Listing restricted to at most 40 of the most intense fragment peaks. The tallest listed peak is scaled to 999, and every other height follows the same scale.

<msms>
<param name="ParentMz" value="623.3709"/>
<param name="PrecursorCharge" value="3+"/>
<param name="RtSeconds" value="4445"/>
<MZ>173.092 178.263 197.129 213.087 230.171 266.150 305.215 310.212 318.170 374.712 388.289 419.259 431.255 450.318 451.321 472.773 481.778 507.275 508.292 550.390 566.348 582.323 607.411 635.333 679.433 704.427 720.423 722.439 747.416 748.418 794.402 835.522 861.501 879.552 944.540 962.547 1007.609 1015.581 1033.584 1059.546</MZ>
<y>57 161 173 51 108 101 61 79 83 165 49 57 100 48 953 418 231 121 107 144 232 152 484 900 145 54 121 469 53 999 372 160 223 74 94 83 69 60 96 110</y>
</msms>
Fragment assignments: internal-TA at 173.092 | tag ion at 305.215 | y1 at 451.321 | b2 at 507.275 | y2 at 550.390 | y3 at 607.411 | b3 at 635.333 | y4-H2O at 704.427 | a4 at 720.423 | y4 at 722.439 | b4 at 748.418 | y5 at 835.522 | b5 at 861.501 | b6-H2O at 944.540 | b6 at 962.547 | y7 at 1007.609 | b7-H2O at 1015.581 | b7 at 1033.584
Suggested sequence: [TMTpro]-SDQIITAIN[Deamidated]GVK[TMTpro]
Confidence in the match: high
Mods: a TMTpro tag on the N-terminus, deamidation on N9 and a TMTpro tag on K12; Theoretical neutral mass: 1867.0912 Da; Mass error: -0.2 ppm; Matched intensity: 63%; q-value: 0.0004; Protein: Polyribonucleotide nucleotidyltransferase 1, mitochondrial (Pnpt1, Q8K1R3); Protein's organism: Mus musculus; Precursor neutral mass: 1867.091 Da; Stretches of unproven order: S1-D2

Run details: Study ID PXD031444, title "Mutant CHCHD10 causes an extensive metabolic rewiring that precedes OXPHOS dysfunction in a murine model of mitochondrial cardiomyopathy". The biological source of the sample is Mus musculus. The sample: material: heart. Digestion was done with trypsin. MS/MS on Orbitrap Fusion Lumos, fragmentation by HCD.